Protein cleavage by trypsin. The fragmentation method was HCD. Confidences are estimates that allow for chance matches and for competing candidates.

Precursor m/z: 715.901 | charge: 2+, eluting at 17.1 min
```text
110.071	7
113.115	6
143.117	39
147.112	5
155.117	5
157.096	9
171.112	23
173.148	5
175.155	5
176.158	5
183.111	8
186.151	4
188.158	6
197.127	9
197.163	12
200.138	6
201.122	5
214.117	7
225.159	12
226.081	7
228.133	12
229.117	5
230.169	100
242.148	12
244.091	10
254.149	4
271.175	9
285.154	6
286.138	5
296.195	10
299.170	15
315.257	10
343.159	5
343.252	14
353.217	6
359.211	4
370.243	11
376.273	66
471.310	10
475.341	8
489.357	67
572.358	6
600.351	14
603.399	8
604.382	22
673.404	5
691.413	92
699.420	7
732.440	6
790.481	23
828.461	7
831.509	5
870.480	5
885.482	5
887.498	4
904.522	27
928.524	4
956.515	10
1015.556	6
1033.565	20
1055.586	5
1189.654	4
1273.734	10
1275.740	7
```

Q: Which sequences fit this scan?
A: GLAGVENVSDLK[TMT6plex]
Est. probability: 99%

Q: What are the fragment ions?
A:
a2	143.117
int(GV)	157.096
b2	171.112
int(VE-CO)	201.122
int(NV)	214.117
int(EN-H2O)	226.081
int(AGV)	228.133
int(VE)	229.117
tag ion	230.169
b3	242.148
int(EN)	244.091
a4	271.175
int(GVE)	286.138
b4	299.170
int(VEN)	343.159
y1	376.273
y2	489.357
y3	604.382
y4-H2O	673.404
y4	691.413
y5	790.481
y6-NH3	887.498
y6	904.522
y7-H2O	1015.556
y7	1033.565
y9	1189.654

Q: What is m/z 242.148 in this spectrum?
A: m/z 242.148, ion b3, the first 3 residues (GLA), charge 1+.

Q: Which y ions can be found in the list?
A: y1, y2, y3, y4, y5, y6, y7 and y9.

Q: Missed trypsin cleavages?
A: Missed cleavages: none.

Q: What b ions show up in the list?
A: b2, b3 and b4.